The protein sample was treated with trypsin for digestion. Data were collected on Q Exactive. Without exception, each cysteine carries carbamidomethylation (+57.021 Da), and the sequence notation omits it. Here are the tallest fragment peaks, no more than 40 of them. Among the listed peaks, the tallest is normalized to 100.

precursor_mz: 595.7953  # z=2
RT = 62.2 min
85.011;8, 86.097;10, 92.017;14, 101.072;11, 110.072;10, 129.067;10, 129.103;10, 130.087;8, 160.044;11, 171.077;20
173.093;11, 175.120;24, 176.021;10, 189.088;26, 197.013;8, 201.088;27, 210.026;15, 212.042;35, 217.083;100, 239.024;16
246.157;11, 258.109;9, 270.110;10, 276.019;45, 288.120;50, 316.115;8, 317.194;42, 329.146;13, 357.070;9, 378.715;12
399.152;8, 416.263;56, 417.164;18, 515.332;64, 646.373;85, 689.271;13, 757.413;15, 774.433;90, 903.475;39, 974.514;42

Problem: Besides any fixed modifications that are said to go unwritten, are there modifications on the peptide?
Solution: No, none.

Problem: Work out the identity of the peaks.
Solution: 217.083: b2, 774.433: y7, 646.373: y6, 515.332: y5, 416.263: y4, 288.120: b3, 974.514: y9, 317.194: y3, 903.475: y8, 201.088: int(AE), 189.088: a2, 175.120: y1, 417.164: b4, 329.146: int(AEQ), 173.093: int(AE-CO), 101.072: imm(Q), 246.157: y2, 270.110: b3-H2O, 258.109: int(EQ), 399.152: b4-H2O, 316.115: int(DAE)

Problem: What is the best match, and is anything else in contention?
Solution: TDAEQMVVAAR
How sure: confident, 99%

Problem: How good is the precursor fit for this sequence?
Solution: A theoretical m/z of 595.7953 puts the error at -0.1 ppm.

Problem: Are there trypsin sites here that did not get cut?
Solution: None were missed.

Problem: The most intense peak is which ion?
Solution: The peak at m/z 217.083 comes from b2, that is, the first 2 residues (TD), charge 1+.

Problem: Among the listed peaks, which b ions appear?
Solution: b2, b3 and b4.